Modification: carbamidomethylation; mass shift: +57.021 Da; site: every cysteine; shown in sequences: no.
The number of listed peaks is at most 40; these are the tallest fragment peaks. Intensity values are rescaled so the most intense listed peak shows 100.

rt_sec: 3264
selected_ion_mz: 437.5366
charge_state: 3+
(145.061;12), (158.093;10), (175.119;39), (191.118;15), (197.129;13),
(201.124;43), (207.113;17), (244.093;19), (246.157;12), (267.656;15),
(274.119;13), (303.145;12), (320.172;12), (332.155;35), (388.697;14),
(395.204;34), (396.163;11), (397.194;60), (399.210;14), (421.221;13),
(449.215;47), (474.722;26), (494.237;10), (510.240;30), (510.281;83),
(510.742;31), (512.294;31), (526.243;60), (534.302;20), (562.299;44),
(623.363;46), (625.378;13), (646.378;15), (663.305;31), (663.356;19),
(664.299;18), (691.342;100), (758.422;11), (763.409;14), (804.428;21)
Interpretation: GSFAGDLHMYGR - 99%
Chemical formula: C57H83N17O17S | Calculated mass: 1309.5874 Da | Precursor mass error: +0.5 ppm | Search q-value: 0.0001 | Neutral mass: 1309.588 Da | Residues whose order the peaks leave open: G1-S2, G5-D6, Y10-G11
Ion assignments: {"y(1)+": 175.12, "y(3)+": 395.20, "y(4)+": 526.24, "y(5)+": 663.31, "y(5)++": 332.16, "y(6)++": 388.70, "y(8)++": 474.72, "y(9)++": 510.24, "b(2)+": 145.06, "y(1)-NH3+": 158.09, "b(3)-H2O+": 274.12, "internal-AGD": 244.09, "y(9)++ M+1": 510.74}

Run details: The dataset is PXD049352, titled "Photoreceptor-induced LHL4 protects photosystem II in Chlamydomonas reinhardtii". Derived from Chlamydomonas reinhardtii. The study examines how the LHC-like protein LHL4, induced by UV-B and blue light photoreceptor signalling in Chlamydomonas reinhardtii, protects photosystem II under light stress. Crosslinking mass spectrometry was applied to LHL4-containing blue native gel bands from thylakoids to map its interaction with monomeric photosystem II core complexes. Protein digestion was performed with trypsin. These spectra were measured on Orbitrap Exploris 480.